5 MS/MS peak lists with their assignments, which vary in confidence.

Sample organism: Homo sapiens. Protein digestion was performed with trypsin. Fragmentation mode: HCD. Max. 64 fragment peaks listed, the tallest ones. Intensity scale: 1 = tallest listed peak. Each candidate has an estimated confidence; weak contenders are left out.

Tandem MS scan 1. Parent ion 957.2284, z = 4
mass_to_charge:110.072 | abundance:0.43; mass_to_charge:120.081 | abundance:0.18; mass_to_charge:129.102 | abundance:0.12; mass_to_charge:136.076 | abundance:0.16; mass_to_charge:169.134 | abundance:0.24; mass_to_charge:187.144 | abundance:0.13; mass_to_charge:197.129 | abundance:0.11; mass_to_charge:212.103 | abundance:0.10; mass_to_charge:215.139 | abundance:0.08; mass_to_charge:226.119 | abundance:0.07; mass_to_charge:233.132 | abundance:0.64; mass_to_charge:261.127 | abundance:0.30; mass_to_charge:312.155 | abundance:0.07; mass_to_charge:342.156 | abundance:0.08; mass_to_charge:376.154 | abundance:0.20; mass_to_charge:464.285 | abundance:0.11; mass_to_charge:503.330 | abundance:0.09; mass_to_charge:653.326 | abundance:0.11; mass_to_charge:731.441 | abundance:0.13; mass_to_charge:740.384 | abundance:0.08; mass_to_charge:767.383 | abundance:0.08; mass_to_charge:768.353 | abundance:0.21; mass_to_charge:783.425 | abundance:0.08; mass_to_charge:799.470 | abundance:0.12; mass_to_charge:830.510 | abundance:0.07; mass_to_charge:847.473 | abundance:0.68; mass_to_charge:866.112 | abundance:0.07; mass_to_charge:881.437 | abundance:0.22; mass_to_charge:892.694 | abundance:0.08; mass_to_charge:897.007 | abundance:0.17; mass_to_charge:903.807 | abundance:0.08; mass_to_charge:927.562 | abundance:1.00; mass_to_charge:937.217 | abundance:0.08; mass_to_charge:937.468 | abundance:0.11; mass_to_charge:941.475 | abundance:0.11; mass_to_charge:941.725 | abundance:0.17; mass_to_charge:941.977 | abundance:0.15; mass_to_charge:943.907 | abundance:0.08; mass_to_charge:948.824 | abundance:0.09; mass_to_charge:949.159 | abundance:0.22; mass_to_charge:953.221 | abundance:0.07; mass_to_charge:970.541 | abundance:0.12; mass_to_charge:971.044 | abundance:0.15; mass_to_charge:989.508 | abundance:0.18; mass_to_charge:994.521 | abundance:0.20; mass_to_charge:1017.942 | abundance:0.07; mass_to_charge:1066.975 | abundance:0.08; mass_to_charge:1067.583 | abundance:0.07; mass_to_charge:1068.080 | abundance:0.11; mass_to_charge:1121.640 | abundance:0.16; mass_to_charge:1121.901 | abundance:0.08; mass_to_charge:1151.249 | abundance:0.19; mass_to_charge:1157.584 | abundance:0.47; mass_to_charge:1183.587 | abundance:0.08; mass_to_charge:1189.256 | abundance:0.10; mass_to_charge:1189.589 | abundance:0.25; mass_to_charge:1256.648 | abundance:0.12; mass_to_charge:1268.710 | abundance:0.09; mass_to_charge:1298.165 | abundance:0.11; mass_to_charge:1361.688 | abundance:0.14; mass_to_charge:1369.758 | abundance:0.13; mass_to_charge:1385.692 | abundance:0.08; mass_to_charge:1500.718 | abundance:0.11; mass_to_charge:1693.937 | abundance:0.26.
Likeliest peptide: M(ox)LDSGADYLHLDVMDGHFVPNITFGHPVVESLRK
Confidence: high
Other candidates: -
Modified residues: oxidation on M1; Elemental formula: C171H261N45O51S2; Precursor mass error: +5.0 ppm; Residues whose order the peaks leave open: M1-L2, G5-L9, H10-D15, G16-H17, P20-I22, G25-H26, V29-E30, S31-K34
Explained peaks: imm(H) = 110.072, imm(F) = 120.081, y1-H2O = 129.102, imm(Y) = 136.076, int IT-CO = 187.144, b2-CH4SO = 197.129, int PN = 212.103, int IT = 215.139, a2 = 233.132, b2 = 261.127, b3-CH4SO = 312.155, int GHF = 342.156, b3 = 376.154, y8^2+ = 464.285, y4 = 503.330, y6 = 731.441, y7 = 830.510, y15^2+ = 847.473, y16^2+ = 897.007, y8 = 927.562, b17^2+ = 943.907, y25^3+ = 948.824, y25^3+ isotope = 949.159, y17^2+ = 970.541, y17^2+ isotope = 971.044, b19^2+ = 1066.975, y19^2+ = 1067.583, y19^2+ isotope = 1068.080, y10 = 1121.640, y30^3+ = 1121.901, y32^3+ = 1189.256, y32^3+ isotope = 1189.589, y11 = 1268.710, y12 = 1369.758, y15 = 1693.937

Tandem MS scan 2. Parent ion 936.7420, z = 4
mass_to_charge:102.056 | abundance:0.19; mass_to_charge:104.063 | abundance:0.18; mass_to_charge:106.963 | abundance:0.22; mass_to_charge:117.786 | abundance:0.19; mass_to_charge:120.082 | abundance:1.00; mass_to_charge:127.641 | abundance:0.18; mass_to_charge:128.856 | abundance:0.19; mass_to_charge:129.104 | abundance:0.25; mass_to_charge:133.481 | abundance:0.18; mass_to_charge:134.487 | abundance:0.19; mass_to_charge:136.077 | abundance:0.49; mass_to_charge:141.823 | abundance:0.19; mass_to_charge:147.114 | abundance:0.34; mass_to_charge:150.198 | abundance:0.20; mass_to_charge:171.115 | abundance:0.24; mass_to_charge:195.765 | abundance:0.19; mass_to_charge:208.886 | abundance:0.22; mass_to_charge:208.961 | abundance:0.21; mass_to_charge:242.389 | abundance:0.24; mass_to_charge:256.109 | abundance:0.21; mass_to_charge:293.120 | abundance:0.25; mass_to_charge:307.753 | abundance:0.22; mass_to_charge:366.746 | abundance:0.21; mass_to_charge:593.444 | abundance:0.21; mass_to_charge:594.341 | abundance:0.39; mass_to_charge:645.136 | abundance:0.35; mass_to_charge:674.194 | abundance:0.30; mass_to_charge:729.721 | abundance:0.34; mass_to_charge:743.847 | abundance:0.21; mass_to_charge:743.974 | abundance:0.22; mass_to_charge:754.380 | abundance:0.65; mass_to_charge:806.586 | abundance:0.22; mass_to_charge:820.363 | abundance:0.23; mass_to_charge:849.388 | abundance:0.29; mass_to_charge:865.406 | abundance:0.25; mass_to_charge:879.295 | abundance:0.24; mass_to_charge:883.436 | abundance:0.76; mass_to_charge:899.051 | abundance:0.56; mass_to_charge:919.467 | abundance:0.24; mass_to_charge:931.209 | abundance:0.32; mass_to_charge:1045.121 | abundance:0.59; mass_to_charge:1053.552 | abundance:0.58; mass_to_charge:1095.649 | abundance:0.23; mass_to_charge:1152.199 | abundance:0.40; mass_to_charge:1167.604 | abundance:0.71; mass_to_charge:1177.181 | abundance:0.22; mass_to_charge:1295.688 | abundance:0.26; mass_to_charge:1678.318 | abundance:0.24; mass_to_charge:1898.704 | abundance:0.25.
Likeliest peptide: (ac)-LNKPFLFDTKPLIVQYEVNFQNGIEC(cam)GGAYVK
Confidence: low
Other candidates: -
Explained peaks: imm(E) = 102.056, imm(F) = 120.082, y1-H2O = 129.104, imm(Y) = 136.077, y1 = 147.114

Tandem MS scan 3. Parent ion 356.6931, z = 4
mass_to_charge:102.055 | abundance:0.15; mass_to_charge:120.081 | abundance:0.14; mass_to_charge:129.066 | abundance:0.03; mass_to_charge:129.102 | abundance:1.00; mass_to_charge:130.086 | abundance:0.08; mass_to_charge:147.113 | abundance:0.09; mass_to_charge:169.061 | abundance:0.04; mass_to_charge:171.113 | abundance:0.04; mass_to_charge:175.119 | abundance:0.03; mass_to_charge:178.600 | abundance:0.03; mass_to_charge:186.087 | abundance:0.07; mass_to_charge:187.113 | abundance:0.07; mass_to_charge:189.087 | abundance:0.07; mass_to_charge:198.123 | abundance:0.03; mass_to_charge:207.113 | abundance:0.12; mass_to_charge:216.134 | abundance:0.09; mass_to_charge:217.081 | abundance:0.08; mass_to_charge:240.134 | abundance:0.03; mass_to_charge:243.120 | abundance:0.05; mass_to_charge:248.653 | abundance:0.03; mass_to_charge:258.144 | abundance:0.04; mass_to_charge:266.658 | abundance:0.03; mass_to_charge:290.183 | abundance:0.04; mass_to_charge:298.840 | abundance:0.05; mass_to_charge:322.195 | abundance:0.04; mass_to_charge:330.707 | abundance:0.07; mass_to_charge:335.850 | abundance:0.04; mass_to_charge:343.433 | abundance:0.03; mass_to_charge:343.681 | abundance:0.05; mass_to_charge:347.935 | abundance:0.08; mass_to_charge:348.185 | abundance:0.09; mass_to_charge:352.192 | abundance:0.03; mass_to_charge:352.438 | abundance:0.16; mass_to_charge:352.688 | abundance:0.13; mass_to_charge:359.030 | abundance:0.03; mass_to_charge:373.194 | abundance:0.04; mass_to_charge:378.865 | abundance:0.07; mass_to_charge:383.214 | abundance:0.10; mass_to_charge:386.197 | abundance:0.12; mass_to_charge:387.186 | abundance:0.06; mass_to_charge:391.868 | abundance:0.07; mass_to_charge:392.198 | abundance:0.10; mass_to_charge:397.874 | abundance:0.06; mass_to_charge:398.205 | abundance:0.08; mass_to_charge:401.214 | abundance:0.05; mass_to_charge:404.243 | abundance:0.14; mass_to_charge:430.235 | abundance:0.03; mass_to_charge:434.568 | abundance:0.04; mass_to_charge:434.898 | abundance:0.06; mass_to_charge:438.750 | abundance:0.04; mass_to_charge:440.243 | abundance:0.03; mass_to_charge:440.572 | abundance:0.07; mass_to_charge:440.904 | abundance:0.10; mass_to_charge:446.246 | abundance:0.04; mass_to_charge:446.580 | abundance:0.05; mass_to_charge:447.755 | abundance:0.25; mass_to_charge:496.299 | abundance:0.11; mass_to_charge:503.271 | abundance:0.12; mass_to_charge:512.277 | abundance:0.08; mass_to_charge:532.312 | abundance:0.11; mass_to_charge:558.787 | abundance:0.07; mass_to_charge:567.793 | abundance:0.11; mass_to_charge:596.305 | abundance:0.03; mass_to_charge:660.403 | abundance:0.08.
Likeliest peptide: SKGQESFKKQEK
Confidence: very high
Other candidates: -
Modified residues: none; Elemental formula: C61H102N18O21; Precursor mass error: -2.4 ppm; Residues whose order the peaks leave open: G3-Q4, K9-E11
Explained peaks: imm(E) = 102.055, imm(F) = 120.081, y1-H2O = 129.102, y1-NH3 = 130.086, y1 = 147.113, b2-H2O = 198.123, b2 = 216.134, y2-H2O = 258.144, y4^2+ = 266.658, y7^3+ = 298.840, y5-NH3^2+ = 322.195, y5^2+ = 330.707, parent-H2O^4+ = 352.192, parent-NH3^4+ = 352.438, parent-NH3^4+ isotope = 352.688, y3-NH3 = 387.186, b4 = 401.214, y6^2+ = 404.243, y7-H2O^2+ = 438.750, y11^3+ = 446.246, y11^3+ isotope = 446.580, y7^2+ = 447.755, y8-H2O^2+ = 503.271, y8^2+ = 512.277, y4 = 532.312, y9-NH3^2+ = 567.793, y10-NH3^2+ = 596.305, y5 = 660.403

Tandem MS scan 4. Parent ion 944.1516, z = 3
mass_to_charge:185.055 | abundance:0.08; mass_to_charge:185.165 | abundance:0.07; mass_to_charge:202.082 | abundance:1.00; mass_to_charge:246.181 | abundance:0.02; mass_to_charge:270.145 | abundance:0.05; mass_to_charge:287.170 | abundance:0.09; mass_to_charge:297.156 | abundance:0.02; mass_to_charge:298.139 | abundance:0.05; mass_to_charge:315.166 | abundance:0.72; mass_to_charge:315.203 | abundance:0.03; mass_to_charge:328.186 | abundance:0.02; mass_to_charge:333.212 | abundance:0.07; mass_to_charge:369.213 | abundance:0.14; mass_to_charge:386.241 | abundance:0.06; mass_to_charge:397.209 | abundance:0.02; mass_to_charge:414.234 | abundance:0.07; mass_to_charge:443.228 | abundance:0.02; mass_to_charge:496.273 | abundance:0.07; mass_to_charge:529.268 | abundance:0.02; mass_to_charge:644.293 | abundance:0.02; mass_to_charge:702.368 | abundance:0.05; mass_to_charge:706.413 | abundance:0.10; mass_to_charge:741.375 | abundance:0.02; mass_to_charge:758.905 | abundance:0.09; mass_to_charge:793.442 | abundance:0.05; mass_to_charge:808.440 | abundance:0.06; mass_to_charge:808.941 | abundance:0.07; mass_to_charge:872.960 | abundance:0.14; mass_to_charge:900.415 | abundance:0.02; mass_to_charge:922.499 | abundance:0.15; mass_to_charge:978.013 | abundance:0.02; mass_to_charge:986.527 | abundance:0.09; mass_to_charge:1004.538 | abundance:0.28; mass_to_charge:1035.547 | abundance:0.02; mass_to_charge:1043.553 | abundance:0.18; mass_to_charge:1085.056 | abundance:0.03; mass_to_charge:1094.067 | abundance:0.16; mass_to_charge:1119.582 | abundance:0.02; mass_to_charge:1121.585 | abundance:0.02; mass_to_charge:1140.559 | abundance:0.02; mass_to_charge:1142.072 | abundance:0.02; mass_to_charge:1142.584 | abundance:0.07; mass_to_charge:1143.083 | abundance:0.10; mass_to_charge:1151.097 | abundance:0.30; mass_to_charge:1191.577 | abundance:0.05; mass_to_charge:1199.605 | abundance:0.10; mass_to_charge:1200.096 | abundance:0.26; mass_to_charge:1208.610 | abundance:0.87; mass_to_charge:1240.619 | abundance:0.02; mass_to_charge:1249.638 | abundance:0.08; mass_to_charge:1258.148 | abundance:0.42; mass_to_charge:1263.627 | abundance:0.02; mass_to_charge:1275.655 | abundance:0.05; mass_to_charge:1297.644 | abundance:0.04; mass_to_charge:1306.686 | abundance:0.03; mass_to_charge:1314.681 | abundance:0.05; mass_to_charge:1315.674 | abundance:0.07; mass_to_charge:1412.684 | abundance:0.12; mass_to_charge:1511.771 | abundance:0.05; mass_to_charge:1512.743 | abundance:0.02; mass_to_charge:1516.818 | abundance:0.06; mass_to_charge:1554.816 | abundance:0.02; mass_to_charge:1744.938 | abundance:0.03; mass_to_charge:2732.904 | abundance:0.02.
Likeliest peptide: SNLVDNTNQVEVLQRDPNSPLYSVK via the M+1 peak
Confidence: high
Other candidates: -
Modified residues: none; Elemental formula: C121H197N35O43; Residues whose order the peaks leave open: S1-N2, P17-N18, P20-L21, V24-K25
Explained peaks: b2-NH3 = 185.055, b2 = 202.082, y2 = 246.181, a3 = 287.170, b3-H2O = 297.156, b3-NH3 = 298.139, b3 = 315.166, y3-H2O = 315.203, int LVD = 328.186, y3 = 333.212, a4 = 386.241, b4-NH3 = 397.209, b4 = 414.234, int TNQV = 443.228, y4 = 496.273, b5 = 529.268, y12^2+ = 702.368, y6 = 706.413, y13^2+ = 758.905, y7 = 793.442, y14^2+ = 808.440, y14^2+ isotope = 808.941, y15^2+ = 872.960, y16^2+ = 922.499, y17-NH3^2+ = 978.013, y17^2+ = 986.527, y9 = 1004.538, y18^2+ = 1043.553, y19-H2O^2+ = 1085.056, y19^2+ = 1094.067, y10 = 1119.582, y20-H2O^2+ = 1142.072, y20-NH3^2+ = 1142.584, y20-NH3^2+ isotope = 1143.083, y20^2+ = 1151.097, y21-H2O^2+ = 1199.605, y21-NH3^2+ = 1200.096, y21^2+ = 1208.610, b22-NH3^2+ = 1240.619, y22-NH3^2+ = 1249.638, y22^2+ = 1258.148, y11 = 1275.655, y23^2+ = 1314.681, y13 = 1516.818, y15 = 1744.938

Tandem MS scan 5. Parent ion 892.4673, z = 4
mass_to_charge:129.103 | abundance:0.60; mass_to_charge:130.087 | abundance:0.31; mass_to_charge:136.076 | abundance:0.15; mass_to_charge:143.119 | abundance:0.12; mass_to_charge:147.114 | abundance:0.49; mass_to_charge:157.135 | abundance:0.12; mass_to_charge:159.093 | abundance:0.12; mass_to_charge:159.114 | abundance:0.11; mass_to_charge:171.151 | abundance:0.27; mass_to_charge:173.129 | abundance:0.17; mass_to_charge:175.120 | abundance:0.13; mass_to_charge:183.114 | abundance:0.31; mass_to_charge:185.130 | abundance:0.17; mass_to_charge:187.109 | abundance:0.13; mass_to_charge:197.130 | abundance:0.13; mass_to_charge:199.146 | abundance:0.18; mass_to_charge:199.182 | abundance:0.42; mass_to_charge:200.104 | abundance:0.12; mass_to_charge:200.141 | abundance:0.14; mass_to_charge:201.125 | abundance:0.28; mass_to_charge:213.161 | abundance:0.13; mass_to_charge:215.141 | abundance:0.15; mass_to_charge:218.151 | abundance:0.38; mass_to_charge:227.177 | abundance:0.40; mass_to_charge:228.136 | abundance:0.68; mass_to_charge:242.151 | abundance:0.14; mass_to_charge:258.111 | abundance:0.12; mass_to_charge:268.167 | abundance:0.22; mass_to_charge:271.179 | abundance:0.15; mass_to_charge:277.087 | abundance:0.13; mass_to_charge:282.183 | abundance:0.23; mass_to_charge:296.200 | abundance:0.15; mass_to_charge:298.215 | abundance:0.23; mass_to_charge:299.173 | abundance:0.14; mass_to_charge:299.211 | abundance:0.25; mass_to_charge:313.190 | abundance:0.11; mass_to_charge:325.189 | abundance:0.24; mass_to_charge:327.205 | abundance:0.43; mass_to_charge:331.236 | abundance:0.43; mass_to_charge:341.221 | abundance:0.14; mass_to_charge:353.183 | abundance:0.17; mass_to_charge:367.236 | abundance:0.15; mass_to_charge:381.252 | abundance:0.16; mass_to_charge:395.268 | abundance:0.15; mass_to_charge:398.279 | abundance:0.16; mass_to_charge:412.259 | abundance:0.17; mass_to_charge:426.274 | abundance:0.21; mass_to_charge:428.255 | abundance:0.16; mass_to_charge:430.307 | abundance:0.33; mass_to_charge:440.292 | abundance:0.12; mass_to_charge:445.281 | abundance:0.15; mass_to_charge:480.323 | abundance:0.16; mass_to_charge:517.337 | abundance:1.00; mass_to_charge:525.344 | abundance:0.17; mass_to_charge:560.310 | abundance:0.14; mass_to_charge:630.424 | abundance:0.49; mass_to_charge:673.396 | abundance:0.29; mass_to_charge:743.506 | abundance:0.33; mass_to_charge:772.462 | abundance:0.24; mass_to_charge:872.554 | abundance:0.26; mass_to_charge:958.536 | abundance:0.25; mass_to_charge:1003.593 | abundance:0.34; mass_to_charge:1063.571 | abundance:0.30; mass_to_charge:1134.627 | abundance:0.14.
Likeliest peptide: GAVVVLNM(ox)VEASREIASTLMESEMMEILSVLAK
Confidence: low
Other candidates: GAVVVLNMVEASREIASTLM(ox)ESEMMEILSVLAK - low; GAVVVLNMVEASREIASTLMESEM(ox)MEILSVLAK - very low
Explained peaks, assuming the first: y1-H2O = 129.103, y1-NH3 = 130.087, y1 = 147.114, int IA-CO = 157.135, int SV-CO = 159.114, int VV-CO = 171.151, int IA = 185.130, int SV = 187.109, int TL-H2O = 197.130, int VV = 199.146, int IL-CO = 199.182, a3 = 200.141, y2-NH3 = 201.125, int VL = 213.161, int TL = 215.141, y2 = 218.151, int IL = 227.177, b3 = 228.136, int VVV = 298.215, a4 = 299.211, b4 = 327.205, y3 = 331.236, a5 = 398.279, b5 = 426.274, y4 = 430.307, y5 = 517.337, y6 = 630.424, y7 = 743.506, y8 = 872.554, y9 = 1003.593, y10 = 1134.627